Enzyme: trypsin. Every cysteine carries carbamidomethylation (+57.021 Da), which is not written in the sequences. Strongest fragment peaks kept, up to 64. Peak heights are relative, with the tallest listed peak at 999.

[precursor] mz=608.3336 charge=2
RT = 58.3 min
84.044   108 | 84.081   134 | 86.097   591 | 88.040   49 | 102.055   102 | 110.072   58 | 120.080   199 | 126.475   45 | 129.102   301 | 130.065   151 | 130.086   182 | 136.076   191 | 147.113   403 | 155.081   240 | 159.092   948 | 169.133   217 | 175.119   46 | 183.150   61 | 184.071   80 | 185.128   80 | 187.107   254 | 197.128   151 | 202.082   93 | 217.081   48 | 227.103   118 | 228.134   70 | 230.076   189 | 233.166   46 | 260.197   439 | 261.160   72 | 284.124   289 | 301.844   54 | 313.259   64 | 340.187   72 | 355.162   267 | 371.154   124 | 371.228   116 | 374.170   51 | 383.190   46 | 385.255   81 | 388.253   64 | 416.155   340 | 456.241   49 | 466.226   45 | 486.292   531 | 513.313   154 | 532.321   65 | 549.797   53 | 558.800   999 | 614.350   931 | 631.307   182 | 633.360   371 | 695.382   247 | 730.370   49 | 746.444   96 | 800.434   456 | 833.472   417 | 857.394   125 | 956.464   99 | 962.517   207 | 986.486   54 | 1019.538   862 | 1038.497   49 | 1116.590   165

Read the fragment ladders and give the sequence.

Charge 2+ and m/z 608.3336 put the neutral mass of the precursor at 1214.653 Da.

y series read C-terminus first; origin at water plus a proton (19.018):
y1 147.113: +128.095 = K
y2 260.197: +113.084 = L/I
y4 486.292: +226.095 = a gap that could be E + P
y5 633.360: +147.068 = F
y6 746.444: +113.084 = L/I
y7 833.472: +87.028 = S
y8 962.517: +129.045 = E
y9 1019.538: +57.021 = G
y10 1116.590: +97.052 = P
Final y -> MH+: 99.07 = V

In the b series, reading runs from the N-terminus and begins at a proton (1.007):
b2 197.128: +196.121 = a gap that could be P + V
b 383.190: +186.062 = a gap that could be W, or A + D, or E + G
b 730.370: +347.180 = an unresolved gap
b 956.464: +226.094 = a gap that could be E + P
Step from the final b ion to the whole peptide (MH+ - H2O): 241.19 = a gap that could be K + L/I

Partial sequence: VPGESLF(226.094 Da)LK. Each L may be isoleucine.

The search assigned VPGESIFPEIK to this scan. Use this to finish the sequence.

226.094: PE, 226.095 by calculation
The peptide's calculated mass is 1214.655 Da.

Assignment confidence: confident
Fragment assignments: 84.044 (Imm-E-H2O), 84.081 (Imm-K-NH3), 86.097 (Imm-L/I), 102.055 (Imm-E), 120.080 (Imm-F), 129.102 (y1-H2O), 130.086 (y1-NH3), 147.113 (y1), 155.081 (int(PG)), 169.133 (a2), 197.128 (b2), 217.081 (int(ES)), 227.103 (int(PE)), 233.166 (int(IF-CO)), 260.197 (y2), 261.160 (int(IF)), 284.124 (int(PGE)), 340.187 (int(PEI)), 371.154 (int(PGES)), 371.228 (y3-H2O), 374.170 (int(FPE)), 383.190 (b4), 486.292 (y4), 549.797 (y10-H2O++), 558.800 (y10++), 631.307 (int(PGESIF)), 633.360 (y5), 730.370 (b7), 746.444 (y6), 833.472 (y7), 956.464 (b9), 962.517 (y8), 1019.538 (y9), 1116.590 (y10)